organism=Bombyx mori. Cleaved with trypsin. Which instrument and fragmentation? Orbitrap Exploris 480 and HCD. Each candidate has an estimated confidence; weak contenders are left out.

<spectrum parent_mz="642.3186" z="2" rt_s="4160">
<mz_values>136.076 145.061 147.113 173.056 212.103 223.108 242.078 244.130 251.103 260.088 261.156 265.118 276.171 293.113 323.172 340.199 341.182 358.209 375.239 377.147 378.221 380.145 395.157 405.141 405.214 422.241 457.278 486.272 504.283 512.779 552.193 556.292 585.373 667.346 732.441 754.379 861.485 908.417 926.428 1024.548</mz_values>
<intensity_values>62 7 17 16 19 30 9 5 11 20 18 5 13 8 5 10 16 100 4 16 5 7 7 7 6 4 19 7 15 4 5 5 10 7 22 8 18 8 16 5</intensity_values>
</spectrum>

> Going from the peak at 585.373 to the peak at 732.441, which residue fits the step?
The match is phenylalanine (F): gap 147.068, residue mass 147.068.

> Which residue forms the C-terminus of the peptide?
It is lysine (K).

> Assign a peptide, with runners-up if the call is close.
#1 GDSYEFKVPNK (99%)

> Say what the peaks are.
147.113 = y1 +K; 261.156 = y2 +N; 358.209 = y3 +P; 457.278 = y4 +V; 585.373 = y5 +K; 732.441 = y6 +F; 861.485 = y7 +E; 1024.548 = y8 +Y; 512.779 = y8^2; 556.292 = y9^2 +S; 173.056 = b2 +GD; 260.088 = b3 +S; 552.193 = b5 +YE; 926.428 = b8 +FKV; 244.130 = y2-NH3; 340.199 = y3-H2O; 341.182 = y3-NH3; 422.241 = y7-H2O^2; 242.078 = b3-H2O; 405.141 = b4-H2O; 908.417 = b8-H2O; 145.061 = a2; 212.103 = internal PN; 223.108 = internal SY-CO; 251.103 = internal SY; 265.118 = internal YE-CO; 276.171 = internal FK; 293.113 = internal YE; 375.239 = internal FKV; 380.145 = internal SYE; 405.214 = internal EFK; 504.283 = internal EFKV; 136.076 = imm Y

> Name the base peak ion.
For m/z 358.209, the assignment is y3: the last 3 residues (PNK), charge 1+.

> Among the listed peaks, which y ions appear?
y1, y2, y3, y4, y5, y6, y7, y8 and y9.

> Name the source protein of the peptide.
Apolipophorins (A0A8R2AHC4), residues 3010 to 3020 (other genes whose proteins hold it: 2).